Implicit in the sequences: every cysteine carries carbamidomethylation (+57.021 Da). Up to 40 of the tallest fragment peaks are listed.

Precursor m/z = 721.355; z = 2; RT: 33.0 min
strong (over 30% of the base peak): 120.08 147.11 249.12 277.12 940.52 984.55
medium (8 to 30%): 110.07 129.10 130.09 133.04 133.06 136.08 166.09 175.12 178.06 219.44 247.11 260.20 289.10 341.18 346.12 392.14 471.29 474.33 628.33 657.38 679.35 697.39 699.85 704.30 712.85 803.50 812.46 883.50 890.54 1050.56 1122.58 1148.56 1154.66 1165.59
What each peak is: y1 = 147.11, y2 = 260.20, y4 = 474.33, y7 = 803.50, y8 = 890.54, y9 = 1050.56, y10 = 1165.59, b2 = 277.12, b3 = 392.14, y1-H2O = 129.10, y1-NH3 = 130.09, y10-NH3 = 1148.56, a2 = 249.12, immonium F = 120.08, immonium C(cam) = 133.04
Potential peptides:
- FEDCSSAK[Carbamyl]TILK (0.90)
PTMs: carbamylation on K8 | Chemical formula: C61H100N16O22S | Monoisotopic mass: 1440.6919 Da | Share of listed intensity explained: 50% | Source protein: ATP-dependent RNA helicase DHX15 (DHX15, O43143) | Position in protein: 223-234 | Taxon: Homo sapiens | Stretches of unproven order: F1-E2, S6-K8, T9-I10

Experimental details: The specimen is from Homo sapiens. Sample details: treatment: bait: biotinylated LINC00955 RNA probe. The peptides come from proteins digested with trypsin. How were the spectra acquired? On Q Exactive HF, using HCD.